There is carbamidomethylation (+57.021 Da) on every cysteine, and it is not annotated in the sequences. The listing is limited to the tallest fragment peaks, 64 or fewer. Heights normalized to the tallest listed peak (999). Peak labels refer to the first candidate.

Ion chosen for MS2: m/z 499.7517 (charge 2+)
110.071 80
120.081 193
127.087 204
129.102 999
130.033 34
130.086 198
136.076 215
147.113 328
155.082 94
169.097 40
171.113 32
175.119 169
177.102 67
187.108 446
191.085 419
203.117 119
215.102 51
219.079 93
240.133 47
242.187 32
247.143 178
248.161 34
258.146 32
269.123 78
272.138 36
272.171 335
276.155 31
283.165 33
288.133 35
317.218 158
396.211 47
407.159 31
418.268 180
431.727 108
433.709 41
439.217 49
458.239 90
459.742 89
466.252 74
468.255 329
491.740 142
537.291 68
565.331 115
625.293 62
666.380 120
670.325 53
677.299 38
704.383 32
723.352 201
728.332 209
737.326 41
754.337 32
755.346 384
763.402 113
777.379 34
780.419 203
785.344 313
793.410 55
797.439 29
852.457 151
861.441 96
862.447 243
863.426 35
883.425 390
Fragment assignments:
  120.08 immonium F
  129.10 y1-H2O
  130.09 y1-NH3
  147.11 y1
  155.08 b2-CH4SO
  191.09 a2
  219.08 b2
  242.19 y2-H2O
  269.12 b3-CH4SO
  317.22 y3
  418.27 y4
  565.33 y5
  666.38 y6
  763.40 y7-NH3
  780.42 y7
Peptide: M(ox)ANTFTGLK - 99%
Chemical formula: C43H71N11O14S | Calculated monoisotopic mass: 997.4903 Da | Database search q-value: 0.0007 | Neutral mass: 997.489 Da

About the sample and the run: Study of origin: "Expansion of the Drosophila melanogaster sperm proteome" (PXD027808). Organism: Drosophila melanogaster. Conditions of this sample: strain: w1118; material: sperm from seminal vesicles; time: 7 days old; medium: cornmeal medium. The peptides result from digestion with trypsin. What were the spectra measured on? Q Exactive.